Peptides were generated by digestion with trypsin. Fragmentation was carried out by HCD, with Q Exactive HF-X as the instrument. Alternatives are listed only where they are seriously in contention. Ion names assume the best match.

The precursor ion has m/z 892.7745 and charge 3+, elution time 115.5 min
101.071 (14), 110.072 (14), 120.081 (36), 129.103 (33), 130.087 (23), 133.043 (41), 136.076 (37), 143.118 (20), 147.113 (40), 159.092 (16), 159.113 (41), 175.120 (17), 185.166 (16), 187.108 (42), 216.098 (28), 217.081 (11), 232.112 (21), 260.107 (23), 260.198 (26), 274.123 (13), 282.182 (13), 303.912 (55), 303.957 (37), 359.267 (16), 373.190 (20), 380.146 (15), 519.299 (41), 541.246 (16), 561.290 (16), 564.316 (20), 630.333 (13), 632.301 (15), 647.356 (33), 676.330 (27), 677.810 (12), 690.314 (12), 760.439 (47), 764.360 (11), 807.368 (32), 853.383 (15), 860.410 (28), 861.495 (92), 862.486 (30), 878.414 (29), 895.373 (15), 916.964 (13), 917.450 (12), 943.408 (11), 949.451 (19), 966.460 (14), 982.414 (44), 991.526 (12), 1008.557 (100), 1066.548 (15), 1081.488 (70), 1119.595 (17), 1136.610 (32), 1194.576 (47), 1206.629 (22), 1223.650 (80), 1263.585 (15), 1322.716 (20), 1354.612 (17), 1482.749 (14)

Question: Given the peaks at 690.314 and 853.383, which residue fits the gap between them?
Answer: A gap of 163.069 fits tyrosine (Y), residue mass 163.063.

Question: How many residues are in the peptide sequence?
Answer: Its length is 22 residues.

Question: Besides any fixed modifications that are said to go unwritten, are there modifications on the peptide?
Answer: Yes, it is modified: carbamidomethylation on C11 and carbamidomethylation on C19.

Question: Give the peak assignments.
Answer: y1 +K 147.11, y2 +L 260.20, y3 +V 359.27, y4 +C(cam) 519.30, y5 +Q 647.36, y6 +L 760.44, y7 +T 861.50, y8 +F 1008.56, y9 +Q 1136.61, y10 +S 1223.65, y11 +V 1322.72, y12 +C(cam) 1482.75, b2 +SV 187.11, b6 690.31, b7 +Y 853.38, b8 +E 982.41, b9 +V 1081.49, b9++ 541.25, b10 +L 1194.58, b11 +C(cam) 1354.61, b11++ 677.81, y1-H2O 129.10, y1-NH3 130.09, y5-NH3 630.33, y8-NH3 991.53, y9-NH3 1119.60, y10-NH3 1206.63, a2 159.11, internal SQ 216.10, internal C(cam)V-CO 232.11, internal C(cam)V 260.11, internal LC(cam) 274.12, internal VLC(cam) 373.19, immonium Q 101.07, immonium F 120.08, immonium C(cam) 133.04, immonium Y 136.08

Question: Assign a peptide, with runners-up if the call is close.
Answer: SVMDKEYEVLC(cam)VSQFTLQC(cam)VLK
Conf.: very high, 99%